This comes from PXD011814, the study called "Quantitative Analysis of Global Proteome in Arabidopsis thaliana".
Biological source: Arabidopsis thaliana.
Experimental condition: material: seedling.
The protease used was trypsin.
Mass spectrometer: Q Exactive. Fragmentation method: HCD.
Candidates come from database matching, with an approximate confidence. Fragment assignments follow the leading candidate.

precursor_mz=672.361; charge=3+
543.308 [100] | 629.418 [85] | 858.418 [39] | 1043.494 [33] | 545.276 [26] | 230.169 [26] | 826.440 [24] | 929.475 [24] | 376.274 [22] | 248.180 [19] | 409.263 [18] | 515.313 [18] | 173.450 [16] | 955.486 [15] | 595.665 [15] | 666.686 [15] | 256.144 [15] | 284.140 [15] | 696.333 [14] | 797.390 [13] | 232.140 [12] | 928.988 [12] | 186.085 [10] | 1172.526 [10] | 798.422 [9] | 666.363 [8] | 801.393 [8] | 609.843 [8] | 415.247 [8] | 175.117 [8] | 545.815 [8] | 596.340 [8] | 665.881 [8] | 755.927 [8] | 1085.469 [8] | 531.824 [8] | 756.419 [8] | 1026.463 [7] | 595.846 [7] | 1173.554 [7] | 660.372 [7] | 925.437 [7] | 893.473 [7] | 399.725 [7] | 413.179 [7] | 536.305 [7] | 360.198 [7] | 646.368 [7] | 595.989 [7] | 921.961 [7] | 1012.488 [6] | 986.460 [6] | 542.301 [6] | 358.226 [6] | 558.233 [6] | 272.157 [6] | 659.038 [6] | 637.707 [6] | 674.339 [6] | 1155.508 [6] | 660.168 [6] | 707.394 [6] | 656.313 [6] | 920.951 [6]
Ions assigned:
mz,ion
230.17,intact tag
376.27,y1
409.26,b3^2+
536.31,y2
545.82,b5^2+
609.84,b6^2+
660.37,b7^2+
666.36,precursor-H2O^3+
666.69,precursor-NH3^3+
696.33,y3
797.39,y4
925.44,y5
1085.47,y6
Best hit: (tmt)-K(tmt)TEIC(cam)QTC(cam)C(cam)K(tmt)
Reliability: 0.99
Explained intensity: 18% | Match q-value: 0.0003 | Observed mass: 2014.061 Da | Stretches of unproven order: K1-E3